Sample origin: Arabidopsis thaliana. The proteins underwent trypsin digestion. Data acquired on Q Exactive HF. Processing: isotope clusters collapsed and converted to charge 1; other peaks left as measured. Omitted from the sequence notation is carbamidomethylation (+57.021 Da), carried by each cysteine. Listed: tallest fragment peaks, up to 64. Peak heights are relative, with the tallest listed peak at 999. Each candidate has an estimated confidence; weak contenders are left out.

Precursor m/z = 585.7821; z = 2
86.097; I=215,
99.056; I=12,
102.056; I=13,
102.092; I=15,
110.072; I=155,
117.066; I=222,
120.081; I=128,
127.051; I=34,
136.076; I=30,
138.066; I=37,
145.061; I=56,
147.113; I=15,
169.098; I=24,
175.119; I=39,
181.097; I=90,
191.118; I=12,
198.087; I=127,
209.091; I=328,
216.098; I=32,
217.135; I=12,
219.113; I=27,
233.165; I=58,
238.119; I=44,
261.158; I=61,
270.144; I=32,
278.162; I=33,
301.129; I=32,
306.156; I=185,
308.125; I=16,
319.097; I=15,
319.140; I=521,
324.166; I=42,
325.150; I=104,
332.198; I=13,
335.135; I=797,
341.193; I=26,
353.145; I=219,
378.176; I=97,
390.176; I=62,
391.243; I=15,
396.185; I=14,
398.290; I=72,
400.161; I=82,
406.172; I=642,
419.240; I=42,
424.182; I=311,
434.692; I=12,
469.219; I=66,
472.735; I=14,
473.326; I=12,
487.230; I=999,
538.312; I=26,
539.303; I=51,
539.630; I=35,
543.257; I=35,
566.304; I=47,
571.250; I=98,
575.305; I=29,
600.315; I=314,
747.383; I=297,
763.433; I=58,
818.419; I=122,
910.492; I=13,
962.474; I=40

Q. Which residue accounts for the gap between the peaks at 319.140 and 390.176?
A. Peak-to-peak difference 71.036; matches alanine (A), residue mass 71.037.

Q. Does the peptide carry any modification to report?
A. Yep: cyclisation to pyroglutamate on the N-terminus.

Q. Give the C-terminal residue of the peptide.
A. Y (tyrosine).

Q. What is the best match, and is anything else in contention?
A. (-17.03)-QPGSAFLPAHY
Estimated confidence: secure, 99%

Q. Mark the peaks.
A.
487.230: y4
335.135: b4-H2O
406.172: b5-H2O
319.140: y2
209.091: b2
600.315: y5
424.182: b5
747.383: y6
117.066: internal GS-CO
353.145: b4
86.097: imm L/I
306.156: internal PAH
110.072: imm H
120.081: imm F
198.087: internal GSA-H2O
818.419: y7
325.150: a4
571.250: b6
181.097: a2
469.219: y4-H2O
390.176: y3
261.158: internal FL
233.165: internal FL-CO
145.061: internal GS
238.119: a3
419.240: internal LPAH
962.474: y9
543.257: a6
127.051: internal GS-H2O
216.098: internal GSA
301.129: y2-H2O
136.076: imm Y
219.113: internal AF
169.098: internal PA
472.735: y9-H2O^2
396.185: a5
332.198: internal AFL
191.118: internal AF-CO

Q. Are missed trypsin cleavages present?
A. None present.